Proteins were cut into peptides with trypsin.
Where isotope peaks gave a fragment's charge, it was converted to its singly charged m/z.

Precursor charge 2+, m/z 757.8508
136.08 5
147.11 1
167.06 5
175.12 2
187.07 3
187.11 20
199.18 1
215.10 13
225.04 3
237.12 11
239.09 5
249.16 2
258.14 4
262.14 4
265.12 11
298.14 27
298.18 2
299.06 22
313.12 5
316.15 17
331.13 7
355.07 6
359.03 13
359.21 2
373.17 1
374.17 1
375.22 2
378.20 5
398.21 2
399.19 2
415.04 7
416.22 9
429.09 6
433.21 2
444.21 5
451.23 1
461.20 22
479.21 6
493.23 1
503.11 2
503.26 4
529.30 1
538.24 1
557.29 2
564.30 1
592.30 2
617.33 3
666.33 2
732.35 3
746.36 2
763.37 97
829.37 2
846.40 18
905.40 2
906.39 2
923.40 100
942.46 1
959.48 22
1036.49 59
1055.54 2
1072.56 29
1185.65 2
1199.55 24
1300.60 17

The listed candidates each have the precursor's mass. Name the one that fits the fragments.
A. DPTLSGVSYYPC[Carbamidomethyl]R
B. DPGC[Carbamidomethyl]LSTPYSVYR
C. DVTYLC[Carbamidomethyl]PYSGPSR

Option C.

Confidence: very high, 99%
Assigned peaks:
y1 +R: 175.12
y3 +PS: 359.21
y4 +G: 416.22
y6 +YS: 666.33
y7 +P: 763.37
y8 +C[Carbamidomethyl]: 923.40
y9 +L: 1036.49
y10 +Y: 1199.55
y11 +T: 1300.60
b2 +DV: 215.10
b3 +T: 316.15
b4 +Y: 479.21
b5 +L: 592.30
y8-H2O: 905.40
b3-H2O: 298.14
b4-H2O: 461.20
a2: 187.11
a5: 564.30
internal-TY-CO: 237.12
internal-TY: 265.12
internal-TYL: 378.20
imm Y: 136.08